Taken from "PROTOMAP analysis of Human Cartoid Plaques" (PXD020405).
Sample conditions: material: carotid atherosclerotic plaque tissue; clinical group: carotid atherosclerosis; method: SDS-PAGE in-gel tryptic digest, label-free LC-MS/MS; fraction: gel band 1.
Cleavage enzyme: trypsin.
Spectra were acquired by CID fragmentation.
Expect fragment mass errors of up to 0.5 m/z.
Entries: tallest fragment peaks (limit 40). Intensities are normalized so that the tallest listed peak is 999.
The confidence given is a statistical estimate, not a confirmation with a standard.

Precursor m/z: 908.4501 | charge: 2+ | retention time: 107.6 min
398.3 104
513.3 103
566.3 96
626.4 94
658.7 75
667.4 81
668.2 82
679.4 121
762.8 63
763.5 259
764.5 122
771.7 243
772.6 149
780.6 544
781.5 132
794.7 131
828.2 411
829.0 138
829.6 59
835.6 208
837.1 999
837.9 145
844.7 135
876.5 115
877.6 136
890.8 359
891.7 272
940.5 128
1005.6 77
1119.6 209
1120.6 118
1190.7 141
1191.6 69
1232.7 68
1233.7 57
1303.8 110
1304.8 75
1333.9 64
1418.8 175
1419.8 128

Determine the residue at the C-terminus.
K, that is, lysine.

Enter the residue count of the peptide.
It contains 15 residues.

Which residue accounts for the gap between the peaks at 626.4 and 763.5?
The distance between the peaks is 137.1, which fits the residue mass of histidine (H), 137.1.

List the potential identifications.
[+27.9949]-DLPETLNELHLDHNK [very likely]

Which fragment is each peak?
398.3: y3, 513.3: y4, 626.4: y5, 763.5: y6, 876.5: y7, 1005.6: y8, 1119.6: y9, 1232.7: y10, 1333.9: y11, 667.4: y11^2+, 780.6: y13^2+, 837.1: y14^2+, 940.5: b8, 1190.7: b10, 1303.8: b11, 1418.8: b12, 835.6: b14^2+, 658.7: y11-18^2+, 828.2: y14-18^2+, 566.3: b5-18, 679.4: b6-18, 764.5: y6 13C, 1120.6: y9 13C, 1191.6: b10 13C, 1233.7: y10 13C, 1304.8: b11 13C, 1419.8: b12 13C

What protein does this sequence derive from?
Biglycan (BGN, P21810), residues 226 to 240.